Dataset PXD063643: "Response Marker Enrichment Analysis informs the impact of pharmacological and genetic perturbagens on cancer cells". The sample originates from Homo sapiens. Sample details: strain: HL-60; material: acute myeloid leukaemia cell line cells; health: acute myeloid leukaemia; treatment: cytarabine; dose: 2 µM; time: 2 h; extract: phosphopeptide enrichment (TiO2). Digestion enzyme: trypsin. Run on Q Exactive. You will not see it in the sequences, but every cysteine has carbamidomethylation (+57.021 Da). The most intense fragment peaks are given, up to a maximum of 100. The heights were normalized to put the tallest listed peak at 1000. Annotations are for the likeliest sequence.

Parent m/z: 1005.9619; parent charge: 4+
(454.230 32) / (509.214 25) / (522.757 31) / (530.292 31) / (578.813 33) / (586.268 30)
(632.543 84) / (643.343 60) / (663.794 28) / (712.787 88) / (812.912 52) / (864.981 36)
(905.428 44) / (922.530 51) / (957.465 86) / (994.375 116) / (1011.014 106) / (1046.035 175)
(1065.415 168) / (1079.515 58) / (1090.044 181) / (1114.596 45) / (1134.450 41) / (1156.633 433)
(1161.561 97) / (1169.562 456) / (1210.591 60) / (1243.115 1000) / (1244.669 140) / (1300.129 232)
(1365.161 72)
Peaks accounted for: y7 at 922.530 | y8++ at 530.292 | y9 at 1156.633 | y9++ at 578.813 | y17++ at 1046.035 | y19++ at 1169.562 | y20++ at 1243.115 | b10 at 994.375 | b11 at 1065.415
Matches:
1) RNNS[+79.9663]GEAGGAATQELFCSACDQLFLSPHQLQQHLR: weak